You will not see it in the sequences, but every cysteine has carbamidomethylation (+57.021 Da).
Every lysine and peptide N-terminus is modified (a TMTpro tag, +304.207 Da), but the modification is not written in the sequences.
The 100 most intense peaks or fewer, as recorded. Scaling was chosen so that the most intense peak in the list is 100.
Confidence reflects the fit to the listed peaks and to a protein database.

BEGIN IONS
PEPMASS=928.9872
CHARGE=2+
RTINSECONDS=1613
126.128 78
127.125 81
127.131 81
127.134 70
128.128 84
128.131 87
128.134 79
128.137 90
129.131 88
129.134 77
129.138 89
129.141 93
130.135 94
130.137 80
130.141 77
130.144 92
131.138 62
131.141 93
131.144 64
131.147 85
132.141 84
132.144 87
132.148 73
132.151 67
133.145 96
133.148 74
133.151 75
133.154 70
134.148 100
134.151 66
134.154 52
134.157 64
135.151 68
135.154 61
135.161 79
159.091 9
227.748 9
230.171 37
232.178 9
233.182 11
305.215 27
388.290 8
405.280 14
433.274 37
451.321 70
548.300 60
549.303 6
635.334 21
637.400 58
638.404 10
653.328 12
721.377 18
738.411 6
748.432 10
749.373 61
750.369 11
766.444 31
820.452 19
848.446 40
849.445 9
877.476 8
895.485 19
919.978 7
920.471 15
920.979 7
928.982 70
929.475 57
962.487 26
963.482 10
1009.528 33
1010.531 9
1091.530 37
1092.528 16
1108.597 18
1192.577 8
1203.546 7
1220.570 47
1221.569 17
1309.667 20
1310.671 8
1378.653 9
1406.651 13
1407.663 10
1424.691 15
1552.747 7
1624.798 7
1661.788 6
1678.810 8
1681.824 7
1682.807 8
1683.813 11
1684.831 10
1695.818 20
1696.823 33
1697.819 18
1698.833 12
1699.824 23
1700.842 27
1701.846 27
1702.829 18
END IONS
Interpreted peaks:
reporter ion	134.15
reporter ion	133.15
reporter ion	130.14
reporter ion	129.14
reporter ion	131.14
reporter ion	130.14
reporter ion	128.14
reporter ion	129.14
reporter ion	129.13
reporter ion	128.13
reporter ion	132.14
reporter ion	131.15
reporter ion	132.14
reporter ion	128.13
reporter ion	127.13
reporter ion	127.13
reporter ion	130.14
reporter ion	135.16
reporter ion	128.13
reporter ion	126.13
reporter ion	130.14
reporter ion	129.13
reporter ion	133.15
reporter ion	133.15
reporter ion	132.15
y1	451.32
reporter ion	133.15
reporter ion	127.13
precursor^2	928.98
reporter ion	135.15
reporter ion	132.15
reporter ion	134.15
reporter ion	131.14
reporter ion	134.16
reporter ion	131.14
reporter ion	135.15
b4	749.37
b2	548.30
y2	637.40
reporter ion	134.15
b8	1220.57
b5	848.45
b1	433.27
b7	1091.53
y5	1009.53
y3	766.44
intact tag	305.22
b6	962.49
b3	635.33
y8	1309.67
y4	895.49
a5	820.45
a4	721.38
y6	1108.60
b8 13C	1221.57
b7 13C	1092.53
y9	1424.69
precursor-NH3^2	920.47
a1	405.28
b9	1406.65
y3-H2O	748.43
b9 13C	1407.66
y2 13C	638.40
b6 13C	963.48
b5 13C	849.45
y5 13C	1010.53
a9	1378.65
imm(W)	159.09
a8	1192.58
y4-H2O	877.48
y8 13C	1310.67
precursor-NH3^2 13C	920.98
b8-NH3	1203.55
precursor-H2O^2	919.98
b2 13C	549.30
Candidate peptides:
  QDSNVNEEWK, 0.99
Modifications: only the fixed ones; Molecular formula: C68[13C]14H127N17[15N]4O27; Monoisotopic mass: 1855.9561 Da; Error: +2.0 ppm; Explained intensity: 90%; Cleavages seen: 9 of 9; From protein: Phosphoinositide 3-kinase regulatory subunit 4 (PIK3R4, Q99570); Position in protein: 851-860; Taxon: Homo sapiens; Neutral mass: 1855.960 Da

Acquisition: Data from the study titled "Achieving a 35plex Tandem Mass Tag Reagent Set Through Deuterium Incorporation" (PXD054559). organism=Homo sapiens. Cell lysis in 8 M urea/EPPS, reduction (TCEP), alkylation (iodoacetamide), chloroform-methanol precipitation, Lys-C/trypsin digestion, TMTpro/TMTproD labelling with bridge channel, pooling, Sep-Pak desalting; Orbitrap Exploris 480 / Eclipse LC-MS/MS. Recorded for this sample: material: cells. The proteins had been digested by trypsin. Fragmentation by HCD.